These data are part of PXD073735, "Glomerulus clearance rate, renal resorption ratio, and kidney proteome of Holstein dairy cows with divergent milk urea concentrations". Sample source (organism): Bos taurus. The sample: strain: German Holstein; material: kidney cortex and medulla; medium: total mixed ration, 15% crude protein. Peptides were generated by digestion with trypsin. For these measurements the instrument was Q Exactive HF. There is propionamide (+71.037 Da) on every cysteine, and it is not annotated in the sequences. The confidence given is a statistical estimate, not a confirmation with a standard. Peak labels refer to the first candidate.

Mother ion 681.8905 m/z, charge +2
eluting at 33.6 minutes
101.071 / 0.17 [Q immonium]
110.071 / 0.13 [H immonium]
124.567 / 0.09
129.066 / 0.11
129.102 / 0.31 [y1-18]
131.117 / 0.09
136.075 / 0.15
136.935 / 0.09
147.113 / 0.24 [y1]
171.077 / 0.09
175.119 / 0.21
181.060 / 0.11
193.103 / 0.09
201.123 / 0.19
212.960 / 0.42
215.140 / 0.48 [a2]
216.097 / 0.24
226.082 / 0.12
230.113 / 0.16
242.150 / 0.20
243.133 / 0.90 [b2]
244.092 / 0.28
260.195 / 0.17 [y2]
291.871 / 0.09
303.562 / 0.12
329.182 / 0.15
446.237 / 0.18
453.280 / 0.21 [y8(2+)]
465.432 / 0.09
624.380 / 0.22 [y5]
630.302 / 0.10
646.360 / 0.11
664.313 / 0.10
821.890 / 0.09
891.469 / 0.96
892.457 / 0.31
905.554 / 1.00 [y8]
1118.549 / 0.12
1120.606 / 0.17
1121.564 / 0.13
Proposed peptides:
1. LESQPAIHQVLK, good
PTMs: none
Calculated monoisotopic mass: 1361.7667 Da
Precursor error: -0.2 ppm
Cleavages seen: 5 of 11
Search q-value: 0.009
Protein match: Acyl-coenzyme A oxidase (ACOX2, A0AAA9TCA5)
Neutral mass: 1361.766 Da
Stretches of unproven order: L1-E2, S3-Q4, P5-I7, H8-V10